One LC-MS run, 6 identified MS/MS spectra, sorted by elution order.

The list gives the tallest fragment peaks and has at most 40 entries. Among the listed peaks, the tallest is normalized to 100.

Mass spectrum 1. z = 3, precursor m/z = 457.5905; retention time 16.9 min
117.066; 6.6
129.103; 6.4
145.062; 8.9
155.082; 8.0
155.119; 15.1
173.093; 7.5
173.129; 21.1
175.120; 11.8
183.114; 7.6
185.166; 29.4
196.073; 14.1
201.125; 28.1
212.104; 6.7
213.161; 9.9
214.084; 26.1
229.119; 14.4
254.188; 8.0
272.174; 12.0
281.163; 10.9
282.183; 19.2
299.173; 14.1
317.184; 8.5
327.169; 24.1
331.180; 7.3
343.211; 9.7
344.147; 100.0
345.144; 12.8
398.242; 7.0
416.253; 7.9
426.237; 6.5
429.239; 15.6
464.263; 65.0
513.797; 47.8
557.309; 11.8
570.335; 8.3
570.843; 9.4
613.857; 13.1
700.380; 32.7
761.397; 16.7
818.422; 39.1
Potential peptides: {"GSSLVGATAQRPAR": "90%"}
Matched intensity: 31%
Assigned peaks: 117.066 = a2; 145.062 = b2; 175.120 = y1; 214.084 = b3-H2O; 327.169 = b4-H2O; 343.211 = y3; 426.237 = b5-H2O; 464.263 = y9^2; 513.797 = y10^2; 570.335 = y11^2; 613.857 = y12^2

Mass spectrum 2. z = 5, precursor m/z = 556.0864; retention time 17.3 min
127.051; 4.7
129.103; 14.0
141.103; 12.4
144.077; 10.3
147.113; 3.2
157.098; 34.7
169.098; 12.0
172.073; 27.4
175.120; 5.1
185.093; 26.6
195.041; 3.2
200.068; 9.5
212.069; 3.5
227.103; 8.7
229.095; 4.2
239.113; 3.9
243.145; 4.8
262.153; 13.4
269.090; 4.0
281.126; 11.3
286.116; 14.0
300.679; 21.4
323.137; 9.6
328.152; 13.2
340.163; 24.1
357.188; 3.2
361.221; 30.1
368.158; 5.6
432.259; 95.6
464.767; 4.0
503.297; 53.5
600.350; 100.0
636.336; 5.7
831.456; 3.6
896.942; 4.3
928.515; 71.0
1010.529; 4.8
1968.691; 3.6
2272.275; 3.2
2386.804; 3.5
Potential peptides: {"NGGGVGGGELDKKDQEPKPSPEPAAVSR": "90%"}
Matched intensity: 74%
Assigned peaks: 129.103 = internal-GV-CO; 141.103 = internal-PA-CO; 144.077 = a2; 157.098 = internal-GV; 169.098 = internal-PA; 172.073 = b2; 175.120 = y1; 185.093 = internal-PS; 212.069 = b3-NH3; 227.103 = internal-EP; 229.095 = b3; 243.145 = y5-H2O^2; 262.153 = y2; 269.090 = b4-NH3; 286.116 = b4; 300.679 = y6^2; 361.221 = y3; 368.158 = b5-NH3; 432.259 = y4; 503.297 = y5; 600.350 = y6; 636.336 = internal-PKPSPE; 1010.529 = y10

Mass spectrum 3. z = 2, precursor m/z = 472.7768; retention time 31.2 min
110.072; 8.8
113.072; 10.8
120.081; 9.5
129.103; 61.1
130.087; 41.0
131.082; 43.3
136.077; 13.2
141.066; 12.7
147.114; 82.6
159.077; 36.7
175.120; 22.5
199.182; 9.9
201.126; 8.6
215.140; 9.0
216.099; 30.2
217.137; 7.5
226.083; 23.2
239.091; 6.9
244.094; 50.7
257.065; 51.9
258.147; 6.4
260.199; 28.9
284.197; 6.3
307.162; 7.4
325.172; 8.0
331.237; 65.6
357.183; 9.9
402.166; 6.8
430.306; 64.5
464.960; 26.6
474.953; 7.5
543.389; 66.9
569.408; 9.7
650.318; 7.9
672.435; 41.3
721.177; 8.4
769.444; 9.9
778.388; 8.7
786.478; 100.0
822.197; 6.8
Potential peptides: {"GTNEIVAIK": "99%"}
Matched intensity: 74%
Assigned peaks: 129.103 = y1-H2O; 130.087 = y1-NH3; 131.082 = a2; 141.066 = b2-H2O; 147.114 = y1; 159.077 = b2; 216.099 = internal-TN; 226.083 = internal-NE-H2O; 244.094 = internal-NE; 260.199 = y2; 284.197 = internal-IVA; 331.237 = y3; 357.183 = internal-NEI; 402.166 = b4; 430.306 = y4; 543.389 = y5; 672.435 = y6; 786.478 = y7

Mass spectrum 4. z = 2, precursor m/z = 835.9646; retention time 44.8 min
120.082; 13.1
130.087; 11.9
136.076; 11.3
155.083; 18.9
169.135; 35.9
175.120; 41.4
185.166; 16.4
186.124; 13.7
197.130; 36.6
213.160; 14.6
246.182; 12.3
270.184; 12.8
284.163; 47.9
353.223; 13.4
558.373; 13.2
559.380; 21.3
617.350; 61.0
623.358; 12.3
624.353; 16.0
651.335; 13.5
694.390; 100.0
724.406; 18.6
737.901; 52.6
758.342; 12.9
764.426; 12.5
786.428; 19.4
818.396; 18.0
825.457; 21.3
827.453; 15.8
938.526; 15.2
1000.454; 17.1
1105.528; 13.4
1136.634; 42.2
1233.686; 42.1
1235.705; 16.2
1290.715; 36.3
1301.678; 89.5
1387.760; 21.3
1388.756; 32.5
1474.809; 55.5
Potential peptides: {"VPSPGPPTLTSYSVLR": "99%"}
Matched intensity: 69%
Assigned peaks: 136.076 = immonium Y; 155.083 = internal-PG; 169.135 = a2; 175.120 = y1; 185.166 = internal-VL-CO; 197.130 = b2; 213.160 = internal-VL; 284.163 = b3; 617.350 = y11^2; 694.390 = y13^2; 724.406 = y6; 737.901 = y14^2; 786.428 = y15^2; 825.457 = y7; 827.453 = prec-NH3^2; 938.526 = y8; 1136.634 = y10; 1233.686 = y11; 1290.715 = y12; 1387.760 = y13; 1388.756 = y13 isotope; 1474.809 = y14

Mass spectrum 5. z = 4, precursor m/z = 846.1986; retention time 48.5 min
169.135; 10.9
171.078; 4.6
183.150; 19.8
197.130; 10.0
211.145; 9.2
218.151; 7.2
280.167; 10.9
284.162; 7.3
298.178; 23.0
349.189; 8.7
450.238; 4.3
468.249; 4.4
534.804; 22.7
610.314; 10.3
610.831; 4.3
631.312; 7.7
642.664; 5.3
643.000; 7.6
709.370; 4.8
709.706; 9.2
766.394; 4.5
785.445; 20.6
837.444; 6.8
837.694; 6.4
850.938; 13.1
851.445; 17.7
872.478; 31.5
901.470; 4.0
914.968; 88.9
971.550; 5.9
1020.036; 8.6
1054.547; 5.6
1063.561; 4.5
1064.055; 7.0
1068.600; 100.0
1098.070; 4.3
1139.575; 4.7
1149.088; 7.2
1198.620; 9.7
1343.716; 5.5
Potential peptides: {"MLSAHTGHLLHPEYLQPLSSTPVSPIELDAK": "90%"}
Matched intensity: 92%
Assigned peaks: 169.135 = internal-PV-CO; 183.150 = internal-PL-CO; 197.130 = internal-PV; 211.145 = internal-PL; 218.151 = y2; 280.167 = internal-PLS-H2O; 284.162 = internal-PVS; 298.178 = internal-PLS; 534.804 = y10^2; 610.314 = b16^3; 631.312 = internal-PEYLQ; 642.664 = b17^3; 643.000 = b17^3 isotope; 709.370 = b19^3; 709.706 = b19^3 isotope; 785.445 = y7; 837.444 = b23^3; 850.938 = b15^2; 851.445 = b15^2 isotope; 872.478 = y8; 914.968 = b16^2; 971.550 = y9; 1020.036 = b18^2; 1054.547 = b19-H2O^2; 1063.561 = b19^2; 1064.055 = b19^2 isotope; 1068.600 = y10; 1098.070 = b20-H2O^2; 1149.088 = b21-NH3^2; 1198.620 = b11; 1343.716 = y13

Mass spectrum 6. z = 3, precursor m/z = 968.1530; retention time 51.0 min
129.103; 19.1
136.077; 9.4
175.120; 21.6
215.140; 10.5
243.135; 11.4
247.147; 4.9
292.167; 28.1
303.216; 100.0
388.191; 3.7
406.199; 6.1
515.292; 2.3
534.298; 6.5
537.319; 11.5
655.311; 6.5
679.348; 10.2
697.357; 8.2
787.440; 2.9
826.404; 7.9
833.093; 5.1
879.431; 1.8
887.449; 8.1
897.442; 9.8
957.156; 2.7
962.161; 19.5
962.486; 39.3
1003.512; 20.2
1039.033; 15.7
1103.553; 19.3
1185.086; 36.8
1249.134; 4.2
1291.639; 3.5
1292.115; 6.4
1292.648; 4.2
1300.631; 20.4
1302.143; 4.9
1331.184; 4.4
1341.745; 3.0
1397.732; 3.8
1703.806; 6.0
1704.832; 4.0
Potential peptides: {"EIYKYEAPWTVYAMNWSVRPDKR": "90%"}
Matched intensity: 84%
Assigned peaks: 136.077 = immonium Y; 175.120 = y1; 215.140 = a2; 243.135 = b2; 292.167 = internal-YK; 303.216 = y2; 388.191 = b3-H2O; 406.199 = b3; 515.292 = y4; 534.298 = b4; 679.348 = b5-H2O; 697.357 = b5; 826.404 = b6; 833.093 = y20^3; 879.431 = b7-H2O; 887.449 = y21^3; 897.442 = b7; 962.161 = prec-H2O^3; 962.486 = prec-NH3^3; 1003.512 = y16^2; 1039.033 = y17^2; 1103.553 = y18^2; 1185.086 = y19^2; 1249.134 = y20^2; 1292.115 = b21-NH3^2; 1300.631 = b21^2

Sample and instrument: Species: Homo sapiens. The protein sample was treated with trypsin for digestion. Fragmentation was carried out by HCD.